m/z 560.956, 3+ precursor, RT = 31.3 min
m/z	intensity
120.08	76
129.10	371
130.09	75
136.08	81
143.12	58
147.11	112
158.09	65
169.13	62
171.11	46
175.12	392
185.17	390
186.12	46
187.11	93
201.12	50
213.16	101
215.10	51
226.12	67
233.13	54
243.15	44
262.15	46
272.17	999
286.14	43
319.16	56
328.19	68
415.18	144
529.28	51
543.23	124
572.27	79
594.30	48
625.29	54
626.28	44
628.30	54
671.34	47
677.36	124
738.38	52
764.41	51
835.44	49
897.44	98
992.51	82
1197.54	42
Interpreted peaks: y2 = 272.17, y1 = 175.12, a2 = 185.17, b2 = 213.16, y8 = 897.44, int(VD-CO) = 187.11, b9-H2O = 992.51, b3 = 328.19, y1-NH3 = 158.09, int(VA-CO) = 143.12, int(VD) = 215.10, y6 = 671.34, int(VA) = 171.11, int(NK) = 243.15, int(PENVAD) = 626.28, int(VAD) = 286.14
Sequence: LVDVNKDPENVADPR
P(correct): 90%
Modified residues: none; Molecular formula: C71H117N21O26; Theoretical neutral mass: 1679.8479 Da; Bonds covered: 6 of 14; Measured neutral mass: 1679.846 Da

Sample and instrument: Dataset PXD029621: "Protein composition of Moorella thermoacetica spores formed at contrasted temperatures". Sample organism: Moorella thermoacetica ATCC 39073. Spores lysed by bead beating, proteins given a short SDS-PAGE migration and in-gel trypsin digestion; nanoLC C18 75-min gradient on a Q Exactive Plus, data-dependent HCD, label-free spectral counting. Sample details: strain: ATCC 39073; material: spores; treatment: sporulation at 55 °C; medium: meat liver agar; extract: total spore protein extract. Proteins were cut into peptides with trypsin. Fragmentation by HCD; spectra measured on Exactive Plus.